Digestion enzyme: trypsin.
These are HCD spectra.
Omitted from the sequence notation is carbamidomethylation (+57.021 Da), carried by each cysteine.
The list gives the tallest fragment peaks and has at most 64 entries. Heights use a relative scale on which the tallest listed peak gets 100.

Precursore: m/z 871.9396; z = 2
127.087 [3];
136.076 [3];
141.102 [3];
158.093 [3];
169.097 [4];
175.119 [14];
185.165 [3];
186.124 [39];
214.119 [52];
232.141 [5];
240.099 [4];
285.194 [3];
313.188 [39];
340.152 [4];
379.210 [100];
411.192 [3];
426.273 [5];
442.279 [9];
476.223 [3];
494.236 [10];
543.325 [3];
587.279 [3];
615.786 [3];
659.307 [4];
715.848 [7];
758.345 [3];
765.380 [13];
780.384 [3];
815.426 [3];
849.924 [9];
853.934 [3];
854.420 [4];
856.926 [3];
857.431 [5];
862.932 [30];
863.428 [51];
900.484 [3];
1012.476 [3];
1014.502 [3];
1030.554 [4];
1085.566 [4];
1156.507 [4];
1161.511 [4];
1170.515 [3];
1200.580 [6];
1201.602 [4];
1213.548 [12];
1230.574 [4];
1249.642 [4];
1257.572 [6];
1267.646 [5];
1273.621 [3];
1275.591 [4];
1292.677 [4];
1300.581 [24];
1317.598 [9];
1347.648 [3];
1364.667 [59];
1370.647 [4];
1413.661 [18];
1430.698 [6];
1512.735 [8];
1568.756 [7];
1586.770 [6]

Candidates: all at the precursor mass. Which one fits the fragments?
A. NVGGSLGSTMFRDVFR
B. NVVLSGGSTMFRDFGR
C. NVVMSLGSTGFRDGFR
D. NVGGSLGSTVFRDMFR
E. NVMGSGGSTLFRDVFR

Which one? B, NVVLSGGSTMFRDFGR.

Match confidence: 99%
Identified fragments: {"158.09": "y1-17", "175.12": "y1", "186.12": "a2", "214.12": "b2", "232.14": "y2", "285.19": "a3", "313.19": "b3", "379.21": "y3", "426.27": "b4", "476.22": "y4-18", "494.24": "y4", "587.28": "y10^2", "615.79": "y11^2", "659.31": "y12^2", "715.85": "y13^2", "765.38": "y14^2", "780.38": "y6-17", "815.43": "b9", "862.93": "precursor-18^2", "863.43": "precursor-17^2", "1012.48": "y8-17", "1213.55": "y11-17", "1230.57": "y11", "1249.64": "b12", "1300.58": "y12-17", "1317.60": "y12", "1347.65": "b13-17", "1364.67": "b13", "1413.66": "y13-17", "1430.70": "y13", "1512.74": "y14-17", "1568.76": "b15"}